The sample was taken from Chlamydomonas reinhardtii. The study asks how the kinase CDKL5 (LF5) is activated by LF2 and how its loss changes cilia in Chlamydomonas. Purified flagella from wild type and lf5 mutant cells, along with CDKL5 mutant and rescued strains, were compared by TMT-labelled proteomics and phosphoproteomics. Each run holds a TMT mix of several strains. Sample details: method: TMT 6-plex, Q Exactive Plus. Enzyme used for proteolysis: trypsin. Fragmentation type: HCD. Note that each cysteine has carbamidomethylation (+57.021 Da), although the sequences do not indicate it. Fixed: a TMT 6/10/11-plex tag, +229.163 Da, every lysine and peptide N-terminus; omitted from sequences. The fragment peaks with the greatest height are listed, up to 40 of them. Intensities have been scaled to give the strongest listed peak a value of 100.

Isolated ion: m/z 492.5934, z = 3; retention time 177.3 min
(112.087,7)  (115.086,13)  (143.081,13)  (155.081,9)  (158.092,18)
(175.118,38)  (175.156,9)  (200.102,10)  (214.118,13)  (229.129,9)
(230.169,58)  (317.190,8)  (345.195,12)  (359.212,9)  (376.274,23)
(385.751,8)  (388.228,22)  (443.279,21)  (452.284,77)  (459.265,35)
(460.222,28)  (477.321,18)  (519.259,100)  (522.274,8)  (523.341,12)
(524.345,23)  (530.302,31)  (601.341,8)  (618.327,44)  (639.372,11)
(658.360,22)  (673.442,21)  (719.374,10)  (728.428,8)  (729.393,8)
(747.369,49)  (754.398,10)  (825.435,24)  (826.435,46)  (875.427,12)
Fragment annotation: 519.259 b3+, 230.169 tag ion, 747.369 b5+, 618.327 b4+, 175.118 y1+, 459.265 y5+, 530.302 y6+, 388.228 y4+, 658.360 y8+, 158.092 y1-NH3+, 214.118 internal AAA, 115.086 internal AA-CO, 143.081 internal AA, 875.427 b7+, 719.374 a5+, 200.102 internal AGA, 229.129 y2-NH3+, 317.190 y3+, 729.393 y9+, 601.341 y7+, 112.087 R-NH3 immonium
Best hit: SSDVEAGAAAAAAR, 99%
PTMs: only the fixed ones | Molecular formula: C57[13C]4H103N18[15N]O23 | Precursor error: +0.3 ppm | Explained intensity: 59% | Bond coverage: 10 of 13 | Residues the ladder does not order: S1-D3